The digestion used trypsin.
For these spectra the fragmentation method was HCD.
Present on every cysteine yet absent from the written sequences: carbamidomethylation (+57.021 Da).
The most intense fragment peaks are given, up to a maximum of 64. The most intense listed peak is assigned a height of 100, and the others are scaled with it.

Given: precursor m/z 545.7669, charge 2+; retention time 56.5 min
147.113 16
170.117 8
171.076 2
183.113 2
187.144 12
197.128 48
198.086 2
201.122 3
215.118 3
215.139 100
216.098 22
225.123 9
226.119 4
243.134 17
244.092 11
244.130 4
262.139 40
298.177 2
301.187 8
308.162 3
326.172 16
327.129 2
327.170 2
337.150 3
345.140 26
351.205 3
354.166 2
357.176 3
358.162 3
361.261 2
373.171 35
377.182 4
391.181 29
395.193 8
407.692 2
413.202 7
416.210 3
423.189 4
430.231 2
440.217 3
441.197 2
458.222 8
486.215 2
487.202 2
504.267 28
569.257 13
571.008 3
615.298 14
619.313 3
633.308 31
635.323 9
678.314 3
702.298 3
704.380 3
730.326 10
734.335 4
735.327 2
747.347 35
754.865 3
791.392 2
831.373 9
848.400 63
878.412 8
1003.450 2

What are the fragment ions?
215.139	a2
848.400	y7
262.139	y2
747.347	y6
373.171	y3-H2O
633.308	y5
391.181	y3
504.267	y4
345.140	int TNE
216.098	int TN
243.134	b2
147.113	y1
326.172	b3-H2O
615.298	y5-H2O
569.257	b5-H2O
244.092	int NE
730.326	y6-NH3
225.123	b2-H2O
831.373	y7-NH3
458.222	b4
244.130	y2-H2O
358.162	int IED
357.176	int NEI
440.217	b4-H2O
327.129	int TNE-H2O
487.202	int EIED
198.086	int TN-H2O
441.197	b4-NH3
430.231	a4
486.215	int NEIE

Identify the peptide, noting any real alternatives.
EITNEIEDK
Confidence in the match: high

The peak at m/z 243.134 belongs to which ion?
m/z 243.134, ion b2, the first 2 residues (EI), charge 1+.

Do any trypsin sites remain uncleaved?
Zero.

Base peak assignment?
The peak at m/z 215.139 belongs to a2, i.e. the first 2 residues (EI), charge 1+, minus CO.